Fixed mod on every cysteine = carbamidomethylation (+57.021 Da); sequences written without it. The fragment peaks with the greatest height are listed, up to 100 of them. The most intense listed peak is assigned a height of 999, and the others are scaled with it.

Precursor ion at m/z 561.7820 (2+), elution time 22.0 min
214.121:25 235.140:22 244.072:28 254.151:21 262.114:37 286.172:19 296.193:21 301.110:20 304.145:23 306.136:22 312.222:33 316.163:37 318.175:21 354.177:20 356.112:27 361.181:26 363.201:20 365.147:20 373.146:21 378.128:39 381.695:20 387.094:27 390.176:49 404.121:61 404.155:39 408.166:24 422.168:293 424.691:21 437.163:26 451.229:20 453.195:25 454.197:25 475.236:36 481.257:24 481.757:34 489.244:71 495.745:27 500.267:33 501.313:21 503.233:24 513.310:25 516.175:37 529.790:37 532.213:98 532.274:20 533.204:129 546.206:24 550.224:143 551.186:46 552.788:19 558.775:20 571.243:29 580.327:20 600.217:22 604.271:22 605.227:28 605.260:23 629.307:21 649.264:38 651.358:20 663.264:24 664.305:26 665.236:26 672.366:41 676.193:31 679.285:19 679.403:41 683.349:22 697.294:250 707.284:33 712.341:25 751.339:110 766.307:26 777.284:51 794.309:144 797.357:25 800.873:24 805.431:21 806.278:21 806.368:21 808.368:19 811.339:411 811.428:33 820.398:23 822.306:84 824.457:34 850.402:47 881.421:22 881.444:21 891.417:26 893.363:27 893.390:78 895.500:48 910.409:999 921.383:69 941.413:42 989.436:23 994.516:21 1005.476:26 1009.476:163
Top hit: LVVNFQCDK
Match confidence: 99%
Formula: C49H79N13O15S | Calculated mass: 1121.5539 Da | Error: -4.0 ppm | Matched intensity: 56% | Cleavages seen: 6 of 8 | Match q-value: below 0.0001 | Protein: Protein-glutamine gamma-glutamyltransferase 2 (Tgm2, P21981) | Position in protein: 663-671 | Organism: Mus musculus | Order not shown by the fragments: C7-K9
Explained peaks:
422.168,y3
550.224,y4
697.294,y5
811.339,y6
910.409,y7
1009.476,y8
312.222,b3
404.155,y3-H2O
532.213,y4-H2O
533.204,y4-NH3
679.285,y5-H2O
794.309,y6-NH3
893.390,y7-NH3
552.788,precursor-H2O^2
390.176,int. NFQ
404.121,int. QCD
489.244,int. VNFQ
551.186,int. FQCD

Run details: Taxon: Mus musculus. The study asks how macrophage metabolism and proteome are reprogrammed in two mouse models of beta-globin disorders: Berkeley sickle cell mice (Berk-ss) and beta-thalassemia mice (Hbbth3/+). Both are compared with background C57BL6/J mice. Spleen macrophages, liver macrophages and peripheral blood mononuclear cells were profiled by metabolomics and proteomics. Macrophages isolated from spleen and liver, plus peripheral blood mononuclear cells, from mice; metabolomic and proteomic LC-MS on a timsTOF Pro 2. Recorded for this sample: material: spleen macrophages; health: beta-thalassemia; genotype: Hbbth3/+ (heterozygous beta1/beta2 globin deletion). Peptides were generated by digestion with trypsin. Spectrometer: timsTOF Pro 2.